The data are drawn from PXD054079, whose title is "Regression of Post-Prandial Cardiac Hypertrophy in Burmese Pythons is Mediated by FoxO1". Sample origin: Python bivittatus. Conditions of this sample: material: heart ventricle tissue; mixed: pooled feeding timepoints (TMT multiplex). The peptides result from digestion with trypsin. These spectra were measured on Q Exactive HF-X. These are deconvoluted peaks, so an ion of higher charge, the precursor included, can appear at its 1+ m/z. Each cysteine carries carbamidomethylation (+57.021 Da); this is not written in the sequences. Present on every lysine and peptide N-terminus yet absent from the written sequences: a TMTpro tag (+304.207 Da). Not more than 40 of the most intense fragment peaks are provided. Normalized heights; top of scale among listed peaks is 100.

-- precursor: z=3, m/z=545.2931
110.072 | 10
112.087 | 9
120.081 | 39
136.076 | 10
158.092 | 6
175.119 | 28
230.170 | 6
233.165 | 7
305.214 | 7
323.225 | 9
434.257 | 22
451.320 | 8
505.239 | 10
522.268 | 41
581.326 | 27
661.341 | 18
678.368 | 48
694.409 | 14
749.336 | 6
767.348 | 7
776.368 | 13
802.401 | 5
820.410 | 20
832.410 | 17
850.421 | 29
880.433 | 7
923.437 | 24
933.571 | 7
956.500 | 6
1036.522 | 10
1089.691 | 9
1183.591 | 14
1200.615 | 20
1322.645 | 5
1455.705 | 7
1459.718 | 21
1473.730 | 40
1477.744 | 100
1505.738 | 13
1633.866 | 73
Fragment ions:
ion	m/z
y1 +R	175.119
y4 +PYS	522.268
y5 +R	678.368
y9	1200.615
b1 +E	434.257
b2 +F	581.326
b3 +L	694.409
b5 +FD	956.500
y1-NH3	158.092
y4-NH3	505.239
y5-NH3	661.341
y6-NH3	776.368
y7-NH3	923.437
y8-NH3	1036.522
y9-NH3	1183.591
precursor	1633.866
imm. R-NH3	112.087
imm. F	120.081
imm. Y	136.076
cleaved tag	305.214
Interpretation: EFLFDRPYSR - 0.99
Modified residues: only the fixed ones; Formula: C70[13C]7H113N17[15N]2O20; Explained intensity: 57%; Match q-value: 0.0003; Protein match: Metalloendopeptidase OMA1, mitochondrial (OMA1, A0A9F2R109); Neutral mass: 1632.857 Da; Residues the ladder does not order: F4-D5, P7-S9